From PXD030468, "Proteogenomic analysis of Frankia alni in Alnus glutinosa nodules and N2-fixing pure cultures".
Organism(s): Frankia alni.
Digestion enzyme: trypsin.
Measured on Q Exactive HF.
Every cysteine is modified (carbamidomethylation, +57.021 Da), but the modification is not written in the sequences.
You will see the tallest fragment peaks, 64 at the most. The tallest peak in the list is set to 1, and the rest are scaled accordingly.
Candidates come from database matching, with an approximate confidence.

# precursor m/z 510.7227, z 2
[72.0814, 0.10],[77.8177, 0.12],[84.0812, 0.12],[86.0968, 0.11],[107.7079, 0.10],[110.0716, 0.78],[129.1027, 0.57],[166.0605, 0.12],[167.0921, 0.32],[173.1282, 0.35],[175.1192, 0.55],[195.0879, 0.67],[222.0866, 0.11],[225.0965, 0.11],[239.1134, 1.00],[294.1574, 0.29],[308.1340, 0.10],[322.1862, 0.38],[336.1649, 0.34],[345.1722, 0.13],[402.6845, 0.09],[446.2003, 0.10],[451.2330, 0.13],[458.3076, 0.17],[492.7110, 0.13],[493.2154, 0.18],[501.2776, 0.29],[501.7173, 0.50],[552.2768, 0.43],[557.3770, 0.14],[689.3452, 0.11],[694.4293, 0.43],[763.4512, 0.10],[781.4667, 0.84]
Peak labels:
y1	175.1192
y2	322.1862
y3	451.2330
y4	552.2768
y5	689.3452
y5++	345.1722
y6++	402.6845
y7++	446.2003
y5-H2O++	336.1649
precursor-H2O++	501.7173
imm H	110.0716
Interpretation: ESDHTEFR
Reliability: 99%
Formula: C42H61N13O17 | Precursor error: +0.0 ppm | Share of listed intensity explained: 35% | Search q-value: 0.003 | From protein: MPN domain-containing protein (FRAAL1498, Q0RQM0) | Protein's organism: Frankia alni